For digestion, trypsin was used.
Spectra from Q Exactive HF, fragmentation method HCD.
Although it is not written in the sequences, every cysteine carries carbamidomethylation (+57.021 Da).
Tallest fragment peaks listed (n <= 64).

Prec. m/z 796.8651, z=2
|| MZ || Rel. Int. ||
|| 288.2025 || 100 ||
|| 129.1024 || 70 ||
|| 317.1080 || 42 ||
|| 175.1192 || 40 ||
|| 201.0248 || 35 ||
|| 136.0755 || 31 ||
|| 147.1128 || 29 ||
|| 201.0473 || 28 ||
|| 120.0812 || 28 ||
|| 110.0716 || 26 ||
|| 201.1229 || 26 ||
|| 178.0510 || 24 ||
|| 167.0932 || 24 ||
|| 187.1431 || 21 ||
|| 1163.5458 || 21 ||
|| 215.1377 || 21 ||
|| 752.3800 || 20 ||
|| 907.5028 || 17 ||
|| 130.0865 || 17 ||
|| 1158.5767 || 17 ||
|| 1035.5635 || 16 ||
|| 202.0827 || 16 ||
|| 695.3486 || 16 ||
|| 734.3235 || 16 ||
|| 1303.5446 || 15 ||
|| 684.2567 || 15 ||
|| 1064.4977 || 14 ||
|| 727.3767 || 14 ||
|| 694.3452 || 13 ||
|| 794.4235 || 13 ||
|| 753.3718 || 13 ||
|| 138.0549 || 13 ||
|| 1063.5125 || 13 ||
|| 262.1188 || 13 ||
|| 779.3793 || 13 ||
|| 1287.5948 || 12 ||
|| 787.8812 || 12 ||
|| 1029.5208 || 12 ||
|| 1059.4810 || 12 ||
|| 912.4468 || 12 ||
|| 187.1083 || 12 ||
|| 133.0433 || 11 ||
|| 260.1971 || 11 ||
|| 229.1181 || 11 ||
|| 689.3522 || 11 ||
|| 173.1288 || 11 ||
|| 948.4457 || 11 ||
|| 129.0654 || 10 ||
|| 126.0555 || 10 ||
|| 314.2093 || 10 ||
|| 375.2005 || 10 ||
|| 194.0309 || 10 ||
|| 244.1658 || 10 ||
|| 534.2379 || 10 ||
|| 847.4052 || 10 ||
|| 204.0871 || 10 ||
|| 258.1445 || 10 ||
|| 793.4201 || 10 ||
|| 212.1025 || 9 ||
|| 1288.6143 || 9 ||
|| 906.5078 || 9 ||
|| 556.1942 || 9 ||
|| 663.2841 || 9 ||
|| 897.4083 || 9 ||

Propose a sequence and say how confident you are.
SNDLSQTLAEEEEK
Assignment confidence: 99%

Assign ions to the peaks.
- y1, 147.11
- y4, 534.24
- y5, 663.28
- y6, 734.32
- y7, 847.41
- y8, 948.45
- y10, 1163.55
- b2, 202.08
- b3, 317.11
- b10, 1059.48
- y1-H2O, 129.10
- y1-NH3, 130.09
- y2-H2O, 258.14
- b9-H2O, 912.45

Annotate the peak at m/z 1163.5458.
Peak m/z 1163.5458 -> y10: the last 10 residues (SQTLAEEEEK), charge 1+.

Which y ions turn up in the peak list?
y1, y4, y5, y6, y7, y8 and y10.